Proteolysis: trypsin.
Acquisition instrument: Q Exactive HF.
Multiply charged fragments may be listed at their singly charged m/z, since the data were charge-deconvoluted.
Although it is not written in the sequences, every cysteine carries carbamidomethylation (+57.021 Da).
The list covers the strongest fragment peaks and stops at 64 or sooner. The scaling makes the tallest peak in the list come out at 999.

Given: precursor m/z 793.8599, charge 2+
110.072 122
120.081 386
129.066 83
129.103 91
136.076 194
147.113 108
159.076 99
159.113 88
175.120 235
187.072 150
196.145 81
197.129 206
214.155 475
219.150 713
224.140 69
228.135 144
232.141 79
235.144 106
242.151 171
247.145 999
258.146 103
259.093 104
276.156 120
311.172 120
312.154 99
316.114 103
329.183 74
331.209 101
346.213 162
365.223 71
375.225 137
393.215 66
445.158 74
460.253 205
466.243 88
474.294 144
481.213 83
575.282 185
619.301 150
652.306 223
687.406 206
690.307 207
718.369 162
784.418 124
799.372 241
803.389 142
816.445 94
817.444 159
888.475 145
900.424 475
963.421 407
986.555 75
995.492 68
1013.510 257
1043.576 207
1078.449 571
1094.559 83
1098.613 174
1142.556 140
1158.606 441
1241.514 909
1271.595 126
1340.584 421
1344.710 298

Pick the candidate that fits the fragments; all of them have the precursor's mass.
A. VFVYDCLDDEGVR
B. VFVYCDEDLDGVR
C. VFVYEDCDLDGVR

Choose A, VFVYDCLDDEGVR. How many b and y ions match? 12 for A, 8 for B and 7 for C.

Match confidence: confident
Peak labels:
  120.081 imm(F)
  136.076 imm(Y)
  159.076 int EG-CO
  175.120 y1
  187.072 int EG
  219.150 a2
  247.145 b2
  331.209 y3
  346.213 b3
  460.253 y4
  575.282 y5
  690.307 y6
  803.389 y7
  963.421 y8
  1078.449 y9
  1241.514 y10
  1340.584 y11